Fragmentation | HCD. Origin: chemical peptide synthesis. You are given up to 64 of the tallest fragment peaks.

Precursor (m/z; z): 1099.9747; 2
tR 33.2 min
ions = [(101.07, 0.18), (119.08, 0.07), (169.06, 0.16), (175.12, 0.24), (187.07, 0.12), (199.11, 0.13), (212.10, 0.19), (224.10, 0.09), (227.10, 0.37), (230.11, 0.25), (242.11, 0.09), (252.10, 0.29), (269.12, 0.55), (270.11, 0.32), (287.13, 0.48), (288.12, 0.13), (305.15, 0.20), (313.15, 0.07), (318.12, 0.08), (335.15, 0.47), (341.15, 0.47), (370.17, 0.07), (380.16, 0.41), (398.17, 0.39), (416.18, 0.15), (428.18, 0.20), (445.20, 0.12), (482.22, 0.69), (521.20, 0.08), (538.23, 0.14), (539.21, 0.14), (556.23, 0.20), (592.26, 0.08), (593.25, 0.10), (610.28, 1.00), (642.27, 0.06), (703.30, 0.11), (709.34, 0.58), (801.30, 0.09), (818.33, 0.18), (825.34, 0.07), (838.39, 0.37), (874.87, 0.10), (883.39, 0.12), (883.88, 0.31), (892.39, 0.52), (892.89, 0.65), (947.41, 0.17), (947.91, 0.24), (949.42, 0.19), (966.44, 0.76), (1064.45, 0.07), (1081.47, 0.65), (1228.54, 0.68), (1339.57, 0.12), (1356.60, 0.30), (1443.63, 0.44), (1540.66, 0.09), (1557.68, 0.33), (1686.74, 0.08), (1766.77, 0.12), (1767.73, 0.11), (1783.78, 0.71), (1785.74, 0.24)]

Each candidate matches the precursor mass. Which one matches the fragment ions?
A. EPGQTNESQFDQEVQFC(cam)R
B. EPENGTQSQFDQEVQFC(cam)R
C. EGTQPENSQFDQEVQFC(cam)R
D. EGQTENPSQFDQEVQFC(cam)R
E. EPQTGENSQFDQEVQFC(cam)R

The answer is C. Totals of matched b and y ions: 13 for A, 12 for B, 18 for C, 16 for D and 15 for E.

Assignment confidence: 0.99
Labelled peaks: y4 = 610.28 | y7 = 966.44 | y14 = 1783.78 | y3 = 482.22 | y9 = 1228.54 | y8 = 1081.47 | y14^2+i = 892.89 | y5 = 709.34 | internal-GTQ-18 = 269.12 | y14^2 = 892.39 | internal-GTQ = 287.13 | internal-PEN = 341.15 | y2 = 335.15 | y11 = 1443.63 | b4-18 = 398.17 | y6 = 838.39 | internal-PE = 227.10 | y12 = 1557.68 | b3-18 = 270.11 | y14-17^2 = 883.88 | y10 = 1356.60 | internal-TQ = 230.11 | y15-17^2 = 947.91 | y1 = 175.12 | internal-PENS = 428.18 | internal-PENSQ = 556.23 | y7-17 = 949.42 | internal-TQ-18 = 212.10 | Q immonium = 101.07 | y15-18^2 = 947.41 | b2-18 = 169.06 | b4 = 416.18 | b3 = 288.12 | internal-PE-28 = 199.11 | b2 = 187.07 | y14-18^2 = 883.39 | y10-17 = 1339.57 | y4-17 = 593.25 | y12-17 = 1540.66 | y2-17 = 318.12 | y4-18 = 592.26 | b8-18 = 825.34 | y8-17 = 1064.45 | b6 = 642.27